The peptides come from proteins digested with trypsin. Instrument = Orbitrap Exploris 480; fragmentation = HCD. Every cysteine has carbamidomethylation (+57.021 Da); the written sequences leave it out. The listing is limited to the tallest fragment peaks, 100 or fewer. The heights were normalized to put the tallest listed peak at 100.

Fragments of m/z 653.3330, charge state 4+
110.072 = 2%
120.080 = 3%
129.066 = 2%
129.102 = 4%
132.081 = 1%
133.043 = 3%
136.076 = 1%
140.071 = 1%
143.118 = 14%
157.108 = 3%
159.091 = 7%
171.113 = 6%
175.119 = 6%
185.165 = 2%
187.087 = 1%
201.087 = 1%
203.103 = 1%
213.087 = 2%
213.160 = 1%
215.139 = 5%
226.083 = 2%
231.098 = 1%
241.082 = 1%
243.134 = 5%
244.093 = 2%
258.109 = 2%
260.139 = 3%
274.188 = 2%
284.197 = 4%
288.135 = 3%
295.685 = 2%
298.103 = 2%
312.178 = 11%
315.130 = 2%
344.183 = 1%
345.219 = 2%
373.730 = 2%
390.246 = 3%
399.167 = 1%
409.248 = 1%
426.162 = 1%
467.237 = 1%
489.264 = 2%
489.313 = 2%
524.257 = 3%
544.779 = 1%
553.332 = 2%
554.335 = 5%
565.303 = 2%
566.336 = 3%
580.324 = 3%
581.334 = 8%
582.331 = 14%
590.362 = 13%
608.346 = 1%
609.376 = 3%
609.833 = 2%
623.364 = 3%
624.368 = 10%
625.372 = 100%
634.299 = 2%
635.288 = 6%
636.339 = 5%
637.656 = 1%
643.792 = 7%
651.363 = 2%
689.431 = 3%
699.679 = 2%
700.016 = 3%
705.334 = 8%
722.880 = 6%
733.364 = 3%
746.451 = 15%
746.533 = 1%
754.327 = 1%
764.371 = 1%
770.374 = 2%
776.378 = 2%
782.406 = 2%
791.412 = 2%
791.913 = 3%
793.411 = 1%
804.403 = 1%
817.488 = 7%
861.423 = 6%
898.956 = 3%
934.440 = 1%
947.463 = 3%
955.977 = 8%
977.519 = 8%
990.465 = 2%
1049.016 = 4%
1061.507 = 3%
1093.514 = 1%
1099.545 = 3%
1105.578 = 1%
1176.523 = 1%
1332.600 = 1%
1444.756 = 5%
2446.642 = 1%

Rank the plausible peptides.
GLIETWNSQHPELQCAGVTVSKR (confidence 0.99)

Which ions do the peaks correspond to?
Imm-H = 110.072, Imm-C(cam) = 133.043, a_2 = 143.118, y_1-H2O = 157.108, Imm-W = 159.091, b_2 = 171.113, y_1 = 175.119, b_3 = 284.197, y_5^2 = 295.685, int IET = 344.183, y_6^2 = 345.219, y_7^2 = 373.730, y_3 = 390.246, y_8^2 = 409.248, y_9^2 = 489.264, y_4 = 489.313, y_10-NH3^2 = 544.779, y_5 = 590.362, y_11^2 = 609.833, y_17^3 = 637.656, y_6 = 689.431, y_18^3 = 699.679, y_18^3 13C = 700.016, y_13^2 = 722.880, y_19^3 = 733.364, y_7 = 746.451, y_20^3 = 776.378, y_14-H2O^2 = 782.406, y_14^2 = 791.412, y_14^2 13C = 791.913, y_8 = 817.488, y_16^2 = 898.956, y_17-NH3^2 = 947.463, y_17^2 = 955.977, y_9 = 977.519, y_18^2 = 1049.016, b_19^2 = 1061.507, y_19^2 = 1099.545, y_10 = 1105.578, y_13 = 1444.756

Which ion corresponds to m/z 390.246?
The ion y_3 accounts for m/z 390.246: the last 3 residues (SKR), charge 1+.